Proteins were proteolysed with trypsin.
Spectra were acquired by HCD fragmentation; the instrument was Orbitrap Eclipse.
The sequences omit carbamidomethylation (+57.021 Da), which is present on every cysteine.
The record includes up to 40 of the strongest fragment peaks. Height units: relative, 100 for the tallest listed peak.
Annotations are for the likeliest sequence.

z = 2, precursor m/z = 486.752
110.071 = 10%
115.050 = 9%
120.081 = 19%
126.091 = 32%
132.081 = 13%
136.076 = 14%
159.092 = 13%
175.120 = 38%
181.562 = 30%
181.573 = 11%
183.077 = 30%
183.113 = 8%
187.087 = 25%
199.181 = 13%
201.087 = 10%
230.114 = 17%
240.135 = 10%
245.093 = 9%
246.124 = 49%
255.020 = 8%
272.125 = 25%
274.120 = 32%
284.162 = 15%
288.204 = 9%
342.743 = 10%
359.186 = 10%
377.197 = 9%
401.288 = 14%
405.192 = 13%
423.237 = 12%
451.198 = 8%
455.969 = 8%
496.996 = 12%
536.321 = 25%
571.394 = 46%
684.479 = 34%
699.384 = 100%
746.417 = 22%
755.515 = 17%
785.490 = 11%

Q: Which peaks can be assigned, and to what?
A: 175.120 y1 +R, 423.237 y3 +FT, 536.321 y4 +L, 699.384 y5 +Y, 274.120 b2 +SW, 246.124 a2, 120.081 Imm-F, 136.076 Imm-Y, 159.092 Imm-W

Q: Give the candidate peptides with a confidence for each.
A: SWYLFTR
Estimated confidence: 95%
Next best: n/a

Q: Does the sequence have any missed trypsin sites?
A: None present.

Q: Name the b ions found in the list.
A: b2.

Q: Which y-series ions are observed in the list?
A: y1, y3, y4 and y5.

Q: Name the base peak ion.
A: The peak at m/z 699.384 belongs to y5, i.e. the last 5 residues (YLFTR), charge 1+.